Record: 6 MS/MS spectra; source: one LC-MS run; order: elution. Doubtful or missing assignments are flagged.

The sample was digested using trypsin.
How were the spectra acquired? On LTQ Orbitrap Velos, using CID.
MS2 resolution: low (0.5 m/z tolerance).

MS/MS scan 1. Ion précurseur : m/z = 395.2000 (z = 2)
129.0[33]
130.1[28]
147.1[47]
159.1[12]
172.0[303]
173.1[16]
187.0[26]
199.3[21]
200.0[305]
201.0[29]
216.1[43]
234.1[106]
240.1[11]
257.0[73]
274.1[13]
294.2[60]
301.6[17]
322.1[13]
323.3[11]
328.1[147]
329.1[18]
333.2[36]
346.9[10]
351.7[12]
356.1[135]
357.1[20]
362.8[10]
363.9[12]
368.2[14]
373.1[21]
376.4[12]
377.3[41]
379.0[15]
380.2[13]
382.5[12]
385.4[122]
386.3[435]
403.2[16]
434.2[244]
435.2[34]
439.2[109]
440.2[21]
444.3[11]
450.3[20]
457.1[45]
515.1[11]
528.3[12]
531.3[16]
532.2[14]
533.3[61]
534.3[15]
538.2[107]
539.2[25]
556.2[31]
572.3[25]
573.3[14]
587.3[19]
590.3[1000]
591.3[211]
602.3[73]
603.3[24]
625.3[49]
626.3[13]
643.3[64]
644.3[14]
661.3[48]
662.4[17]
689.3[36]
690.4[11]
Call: unknown

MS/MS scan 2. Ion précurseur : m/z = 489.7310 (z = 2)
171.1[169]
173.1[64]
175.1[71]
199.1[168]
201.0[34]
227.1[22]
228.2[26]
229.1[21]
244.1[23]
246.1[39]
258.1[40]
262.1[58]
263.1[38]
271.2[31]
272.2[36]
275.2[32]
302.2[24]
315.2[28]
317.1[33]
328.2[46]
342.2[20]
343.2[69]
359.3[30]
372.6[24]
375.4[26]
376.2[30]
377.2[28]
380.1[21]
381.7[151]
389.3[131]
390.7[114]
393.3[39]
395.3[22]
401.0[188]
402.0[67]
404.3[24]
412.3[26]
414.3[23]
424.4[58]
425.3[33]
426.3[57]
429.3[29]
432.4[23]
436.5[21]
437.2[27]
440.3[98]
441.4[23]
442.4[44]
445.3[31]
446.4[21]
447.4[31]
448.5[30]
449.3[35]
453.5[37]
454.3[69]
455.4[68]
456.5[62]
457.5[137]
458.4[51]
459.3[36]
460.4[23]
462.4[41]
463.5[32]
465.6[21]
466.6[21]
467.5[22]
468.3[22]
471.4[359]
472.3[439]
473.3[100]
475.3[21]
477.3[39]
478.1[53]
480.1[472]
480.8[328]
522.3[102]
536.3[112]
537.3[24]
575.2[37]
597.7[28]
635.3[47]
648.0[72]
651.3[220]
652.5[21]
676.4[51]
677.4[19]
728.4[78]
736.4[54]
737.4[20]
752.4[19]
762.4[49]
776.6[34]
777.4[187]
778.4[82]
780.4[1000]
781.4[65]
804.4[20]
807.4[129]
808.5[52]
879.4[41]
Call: VVEEEM[+15.9949]AR
Match confidence: 0.99
Calculated monoisotopic mass: 977.4488 Da
Precursor mass error: -1.4 ppm
Intensity explained: 37%
Residues whose order the peaks leave open: none
Assignments: 780.4 is y6, 480.8 is precursor-H2O++, 651.3 is y5, 171.1 is a2, 199.1 is b2, 381.7 is y6-H2O++, 390.7 is y6++, 522.3 is y4, 440.3 is y7++ or b4-NH3, 175.1 is y1, 781.4 is y6 iso1, 762.4 is y6-H2O, 328.2 is b3, 879.4 is y7, 393.3 is y3, 246.1 is y2, 376.2 is y3-NH3, 228.2 is y2-H2O, 652.5 is y5 iso1, 804.4 is b7

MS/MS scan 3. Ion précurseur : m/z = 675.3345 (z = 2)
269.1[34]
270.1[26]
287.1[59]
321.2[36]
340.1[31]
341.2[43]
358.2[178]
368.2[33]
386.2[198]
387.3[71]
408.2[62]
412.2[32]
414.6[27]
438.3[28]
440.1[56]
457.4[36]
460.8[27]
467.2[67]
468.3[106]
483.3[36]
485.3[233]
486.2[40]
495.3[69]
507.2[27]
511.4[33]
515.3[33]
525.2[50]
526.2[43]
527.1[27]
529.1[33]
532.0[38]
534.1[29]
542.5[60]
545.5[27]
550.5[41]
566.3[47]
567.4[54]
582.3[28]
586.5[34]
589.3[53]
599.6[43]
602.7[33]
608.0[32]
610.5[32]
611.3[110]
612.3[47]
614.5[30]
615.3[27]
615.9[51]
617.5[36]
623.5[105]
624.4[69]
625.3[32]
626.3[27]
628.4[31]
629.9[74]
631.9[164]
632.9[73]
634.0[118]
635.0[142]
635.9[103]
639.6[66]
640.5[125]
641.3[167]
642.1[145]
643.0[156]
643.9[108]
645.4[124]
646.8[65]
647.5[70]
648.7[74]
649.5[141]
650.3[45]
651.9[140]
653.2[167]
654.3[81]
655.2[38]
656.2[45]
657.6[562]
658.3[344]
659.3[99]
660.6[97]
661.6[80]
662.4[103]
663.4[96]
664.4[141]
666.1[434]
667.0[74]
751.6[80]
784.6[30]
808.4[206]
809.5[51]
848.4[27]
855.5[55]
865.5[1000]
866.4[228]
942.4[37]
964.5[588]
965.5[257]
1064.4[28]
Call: ATNVVGGANASSSSK
Match confidence: 0.99
Calculated monoisotopic mass: 1348.6583 Da
Precursor mass error: -2.8 ppm
Intensity explained: 43%
Residues whose order the peaks leave open: A1-N3, G7-N9, S13-K15
Assignments: 865.5 is y10, 964.5 is y11, 666.1 is precursor-H2O++, 965.5 is y11 iso1, 485.3 is b5, 866.4 is y10 iso1, 808.4 is y9, 386.2 is b4, 358.2 is a4, 468.3 is b5-NH3, 387.3 is b4 iso1, 495.3 is y5, 467.2 is b5-H2O, 408.2 is y4, 287.1 is b3, 855.5 is b10, 809.5 is y9 iso1, 525.2 is b6-NH3, 566.3 is y6, 486.2 is b5 iso1, 942.4 is b11, 321.2 is y3, 457.4 is a5, 269.1 is b3-H2O, 368.2 is b4-H2O, 582.3 is b7-NH3, 848.4 is y10-NH3

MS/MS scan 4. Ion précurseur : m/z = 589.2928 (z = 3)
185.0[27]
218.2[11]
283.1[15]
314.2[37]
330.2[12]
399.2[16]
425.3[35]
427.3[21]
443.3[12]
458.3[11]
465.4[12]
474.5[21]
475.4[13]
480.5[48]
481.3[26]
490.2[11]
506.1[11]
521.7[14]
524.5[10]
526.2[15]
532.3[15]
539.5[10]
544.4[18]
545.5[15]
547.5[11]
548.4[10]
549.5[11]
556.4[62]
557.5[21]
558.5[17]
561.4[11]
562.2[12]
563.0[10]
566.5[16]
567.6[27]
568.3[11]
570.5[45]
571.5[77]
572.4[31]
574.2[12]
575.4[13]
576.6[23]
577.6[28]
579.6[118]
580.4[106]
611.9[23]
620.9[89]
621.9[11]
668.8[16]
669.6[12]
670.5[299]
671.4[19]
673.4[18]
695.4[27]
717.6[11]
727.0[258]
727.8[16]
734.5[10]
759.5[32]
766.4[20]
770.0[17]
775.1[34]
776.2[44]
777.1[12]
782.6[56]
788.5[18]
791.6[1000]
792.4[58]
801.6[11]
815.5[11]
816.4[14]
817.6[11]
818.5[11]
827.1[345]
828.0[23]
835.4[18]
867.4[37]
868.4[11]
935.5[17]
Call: IAEIVEYM[+15.9949]KENPDAK
Match confidence: 0.99
Calculated monoisotopic mass: 1764.8604 Da
Precursor mass error: -2.2 ppm
Intensity explained: 58%
Residues whose order the peaks leave open: Y7-D13, A14-K15
Assignments: 791.6 is y13++, 827.1 is y14++, 670.5 is y11++, 727.0 is y12++, 620.9 is y10++, 556.4 is y9++, 314.2 is b3, 775.1 is b13++, 185.0 is b2, 427.3 is b4

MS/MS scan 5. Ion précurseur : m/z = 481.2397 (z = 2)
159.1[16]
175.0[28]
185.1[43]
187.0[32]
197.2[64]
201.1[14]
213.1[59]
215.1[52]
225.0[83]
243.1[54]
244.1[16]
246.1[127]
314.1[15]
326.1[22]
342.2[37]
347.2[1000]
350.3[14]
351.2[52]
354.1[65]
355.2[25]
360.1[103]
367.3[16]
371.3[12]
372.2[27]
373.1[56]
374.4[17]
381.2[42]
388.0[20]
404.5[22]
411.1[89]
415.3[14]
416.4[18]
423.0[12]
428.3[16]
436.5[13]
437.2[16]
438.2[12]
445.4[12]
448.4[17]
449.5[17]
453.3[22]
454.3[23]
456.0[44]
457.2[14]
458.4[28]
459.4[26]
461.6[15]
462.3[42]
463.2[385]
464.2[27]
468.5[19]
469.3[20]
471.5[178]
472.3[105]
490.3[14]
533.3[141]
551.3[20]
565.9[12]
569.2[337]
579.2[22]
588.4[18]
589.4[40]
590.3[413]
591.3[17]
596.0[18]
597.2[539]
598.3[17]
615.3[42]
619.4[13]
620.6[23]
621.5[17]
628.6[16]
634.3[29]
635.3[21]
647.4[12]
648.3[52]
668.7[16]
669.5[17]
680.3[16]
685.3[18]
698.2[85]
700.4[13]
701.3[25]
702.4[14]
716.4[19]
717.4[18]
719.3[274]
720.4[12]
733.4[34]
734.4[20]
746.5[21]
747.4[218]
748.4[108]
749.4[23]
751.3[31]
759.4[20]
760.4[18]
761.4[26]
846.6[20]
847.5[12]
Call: EIEGWTAR
Match confidence: 0.98
Calculated monoisotopic mass: 960.4665 Da
Precursor mass error: -1.7 ppm
Intensity explained: 52%
Residues whose order the peaks leave open: E1-I2
Assignments: 347.2 is y3, 597.2 is b5-H2O, 590.3 is y5, 719.3 is y6, 533.3 is y4, 246.1 is y2, 360.1 is y6++, 411.1 is b4-H2O, 698.2 is b6-H2O, 225.0 is b2-H2O, 354.1 is b3-H2O, 243.1 is b2, 215.1 is a2, 615.3 is b5, 175.0 is y1, 372.2 is b3, 701.3 is y6-H2O, 759.4 is a7, 598.3 is b5-H2O iso1, 591.3 is y5 iso1, 702.4 is y6-H2O iso1, 720.4 is y6 iso1

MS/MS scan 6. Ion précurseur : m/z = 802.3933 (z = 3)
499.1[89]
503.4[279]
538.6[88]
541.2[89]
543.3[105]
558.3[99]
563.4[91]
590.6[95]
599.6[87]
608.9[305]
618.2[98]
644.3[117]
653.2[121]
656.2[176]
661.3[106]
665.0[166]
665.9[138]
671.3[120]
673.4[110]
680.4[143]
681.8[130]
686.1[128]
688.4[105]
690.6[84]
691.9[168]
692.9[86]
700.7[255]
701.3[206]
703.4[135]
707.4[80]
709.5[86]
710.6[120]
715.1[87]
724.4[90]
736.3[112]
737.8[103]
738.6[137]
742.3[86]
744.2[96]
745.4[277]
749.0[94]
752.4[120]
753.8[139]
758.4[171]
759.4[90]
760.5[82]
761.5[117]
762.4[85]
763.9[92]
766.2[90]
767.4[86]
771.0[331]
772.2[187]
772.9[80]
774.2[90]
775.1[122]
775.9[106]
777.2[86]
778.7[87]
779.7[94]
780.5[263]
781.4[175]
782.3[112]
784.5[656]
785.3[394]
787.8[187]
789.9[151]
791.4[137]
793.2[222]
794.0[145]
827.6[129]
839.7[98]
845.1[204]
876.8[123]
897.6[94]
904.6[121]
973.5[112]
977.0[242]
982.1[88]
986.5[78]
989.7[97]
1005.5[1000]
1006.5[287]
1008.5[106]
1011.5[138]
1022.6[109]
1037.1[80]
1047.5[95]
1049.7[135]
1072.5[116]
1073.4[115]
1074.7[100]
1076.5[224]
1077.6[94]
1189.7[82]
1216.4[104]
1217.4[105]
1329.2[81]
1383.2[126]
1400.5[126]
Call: EQWNDGSNTLAIAPGVVVTYDR
Match confidence: 0.90
Calculated monoisotopic mass: 2404.1659 Da
Precursor mass error: -3.3 ppm
Intensity explained: 21%
Residues whose order the peaks leave open: E1-Q2, W3-N4, G6-A11, P14-V16, V18-T19, Y20-R22
Assignments: 1005.5 is y9, 608.9 is b11++, 1006.5 is y9 iso1, 977.0 is b19++, 1076.5 is y10, 827.6 is b16++, 653.2 is y5, 752.4 is y6, 673.4 is b5, 1216.4 is b11, 1074.7 is y20++, 558.3 is b4, 1077.6 is y10 iso1, 1189.7 is y11